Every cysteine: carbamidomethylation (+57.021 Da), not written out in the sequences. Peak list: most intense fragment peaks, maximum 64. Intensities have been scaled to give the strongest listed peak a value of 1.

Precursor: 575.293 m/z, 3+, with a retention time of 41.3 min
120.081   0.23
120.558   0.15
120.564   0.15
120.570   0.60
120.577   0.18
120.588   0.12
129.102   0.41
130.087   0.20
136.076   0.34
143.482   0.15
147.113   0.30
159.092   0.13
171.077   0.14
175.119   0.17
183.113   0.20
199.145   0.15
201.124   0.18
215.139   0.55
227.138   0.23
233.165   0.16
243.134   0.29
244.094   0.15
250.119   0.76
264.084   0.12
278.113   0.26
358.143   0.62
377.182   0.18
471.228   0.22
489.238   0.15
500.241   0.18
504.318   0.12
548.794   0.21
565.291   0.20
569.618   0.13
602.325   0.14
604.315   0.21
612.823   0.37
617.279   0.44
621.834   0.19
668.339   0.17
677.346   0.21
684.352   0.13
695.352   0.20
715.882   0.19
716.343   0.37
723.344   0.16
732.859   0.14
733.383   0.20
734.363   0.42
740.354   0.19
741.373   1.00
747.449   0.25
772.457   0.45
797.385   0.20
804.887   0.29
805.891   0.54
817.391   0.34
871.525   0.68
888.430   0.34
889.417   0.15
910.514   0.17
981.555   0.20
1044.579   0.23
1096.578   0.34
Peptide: LENE(me)QDAYSRPLFK
Certainty: good
Also possible: none
Mods: methylation on E4; Formula: C77H118N20O25; Monoisotopic mass: 1722.8577 Da; Share of listed intensity explained: 37%; Bonds covered: 10 of 13; Neutral mass: 1722.857 Da
Identified fragments: immonium F (120.081) | y1-H2O (129.102) | y1-NH3 (130.087) | immonium Y (136.076) | y1 (147.113) | a2 (215.139) | b2 (243.134) | y4 (504.318) | y9 2+ (548.794) | p-NH3 3+ (569.618) | y10-NH3 2+ (604.315) | y10 2+ (612.823) | y11 2+ (684.352) | y12-NH3 2+ (732.859) | y12 2+ (741.373) | y6 (747.449) | y13-NH3 2+ (797.385) | y13 2+ (805.891) | y7 (910.514) | y8 (981.555) | y9 (1096.578)

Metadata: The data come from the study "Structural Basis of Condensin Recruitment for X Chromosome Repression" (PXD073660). Organism: Caenorhabditis elegans. Experimental condition: treatment: BS3 cross-linking; dose: 0.5 mM BS3; extract: in-gel trypsin digest of cross-linked bands. Proteolysis: trypsin. Instrument of acquisition: Orbitrap Ascend.